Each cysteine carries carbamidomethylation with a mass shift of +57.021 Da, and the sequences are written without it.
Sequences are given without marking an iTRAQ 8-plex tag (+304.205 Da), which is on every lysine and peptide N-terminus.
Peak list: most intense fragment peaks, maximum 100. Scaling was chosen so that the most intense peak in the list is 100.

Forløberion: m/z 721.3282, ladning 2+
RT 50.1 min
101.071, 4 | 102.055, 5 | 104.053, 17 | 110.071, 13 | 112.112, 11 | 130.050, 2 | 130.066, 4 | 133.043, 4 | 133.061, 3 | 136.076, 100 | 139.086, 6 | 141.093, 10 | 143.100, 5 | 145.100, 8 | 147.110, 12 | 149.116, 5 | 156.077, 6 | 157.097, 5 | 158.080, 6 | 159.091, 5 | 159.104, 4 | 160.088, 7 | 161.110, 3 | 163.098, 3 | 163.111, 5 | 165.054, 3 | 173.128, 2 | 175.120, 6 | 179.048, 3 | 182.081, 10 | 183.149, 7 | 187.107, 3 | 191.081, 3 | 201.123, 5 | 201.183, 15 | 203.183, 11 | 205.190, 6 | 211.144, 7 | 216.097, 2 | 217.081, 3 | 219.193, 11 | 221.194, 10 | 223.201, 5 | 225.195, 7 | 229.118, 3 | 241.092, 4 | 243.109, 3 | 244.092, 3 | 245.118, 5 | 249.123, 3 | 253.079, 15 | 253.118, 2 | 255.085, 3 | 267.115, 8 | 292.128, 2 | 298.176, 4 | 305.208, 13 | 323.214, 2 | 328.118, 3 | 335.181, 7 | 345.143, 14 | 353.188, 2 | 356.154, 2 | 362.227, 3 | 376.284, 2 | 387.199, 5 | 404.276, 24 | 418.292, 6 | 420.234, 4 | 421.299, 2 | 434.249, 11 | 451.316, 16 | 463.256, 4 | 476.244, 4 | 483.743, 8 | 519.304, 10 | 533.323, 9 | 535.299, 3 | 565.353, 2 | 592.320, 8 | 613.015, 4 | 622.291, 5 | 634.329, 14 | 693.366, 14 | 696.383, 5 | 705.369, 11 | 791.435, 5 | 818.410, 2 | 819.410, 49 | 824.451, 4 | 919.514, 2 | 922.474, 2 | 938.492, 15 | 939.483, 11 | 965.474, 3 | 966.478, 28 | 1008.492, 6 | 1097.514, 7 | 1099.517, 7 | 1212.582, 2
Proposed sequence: VDDANFMYY (99%)
Modified residues: only the fixed ones; Mass error: -8.3 ppm; Bonds covered: 8 of 8; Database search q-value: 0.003; Measured neutral mass: 1440.642 Da; Termini: one end was not made by the enzyme
Peak annotations: y1 = 182.081, y2 = 345.143, b1 = 404.276, b2 = 519.304, b3 = 634.329, b4 = 705.369, b5 = 819.410, b6 = 966.478, b7 = 1097.514, a1 = 376.284, immonium M = 104.053, immonium Y = 136.076, tag ion = 305.208

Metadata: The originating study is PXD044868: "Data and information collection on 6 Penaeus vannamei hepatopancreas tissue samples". Species: Penaeus vannamei. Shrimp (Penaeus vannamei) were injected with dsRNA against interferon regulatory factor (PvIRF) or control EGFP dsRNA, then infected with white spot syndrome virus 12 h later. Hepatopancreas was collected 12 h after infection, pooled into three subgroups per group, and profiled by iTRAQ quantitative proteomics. Conditions of this sample: material: hepatopancreas; treatment: white spot syndrome virus infection; time: 12 h post infection. Protease: trypsin. Acquired on Q Exactive HF.